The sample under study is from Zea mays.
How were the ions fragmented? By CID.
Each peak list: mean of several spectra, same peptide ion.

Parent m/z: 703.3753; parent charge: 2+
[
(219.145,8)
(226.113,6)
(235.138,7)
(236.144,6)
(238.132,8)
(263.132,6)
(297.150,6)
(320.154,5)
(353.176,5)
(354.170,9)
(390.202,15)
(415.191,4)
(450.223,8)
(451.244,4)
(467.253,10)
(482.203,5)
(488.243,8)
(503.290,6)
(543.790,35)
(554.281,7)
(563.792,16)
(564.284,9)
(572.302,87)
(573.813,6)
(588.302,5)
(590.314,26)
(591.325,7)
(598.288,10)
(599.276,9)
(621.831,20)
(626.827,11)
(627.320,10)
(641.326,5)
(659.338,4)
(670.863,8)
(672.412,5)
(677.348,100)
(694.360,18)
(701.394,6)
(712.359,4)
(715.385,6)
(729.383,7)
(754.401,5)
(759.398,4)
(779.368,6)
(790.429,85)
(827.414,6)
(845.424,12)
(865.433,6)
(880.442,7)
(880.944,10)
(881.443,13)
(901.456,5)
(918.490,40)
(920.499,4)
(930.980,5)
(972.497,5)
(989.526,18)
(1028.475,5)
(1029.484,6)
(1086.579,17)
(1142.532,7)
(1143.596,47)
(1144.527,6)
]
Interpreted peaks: int(GPA) 226.113 | a2 235.138 | b2 263.132 | int(PAQ) 297.150 | b3 320.154 | int(GPAQ) 354.170 | y3 390.202 | y8-NH3^2+ 451.244 | b5 488.243 | y4 503.290 | y10^2+ 543.790 | y11-NH3^2+ 563.792 | y11^2+ 572.302 | y5 590.314 | y5 isotope 591.325 | b6-H2O 598.288 | b6-NH3 599.276 | y12^2+ 621.831 | y6-H2O 659.338 | y6 677.348 | prec-H2O^2+ 694.360 | a7 701.394 | b7-NH3 712.359 | b7 729.383 | y7 790.429 | y8-NH3 901.456 | y8 918.490 | y9-NH3 972.497 | y9 989.526 | y10 1086.579 | y11 1143.596
ID: YVGPAQLSSLSQR
Reliability: 99%
Could also be: none
PTMs: none
Bonds covered: 10 of 12
Residues the ladder does not order: S11-R13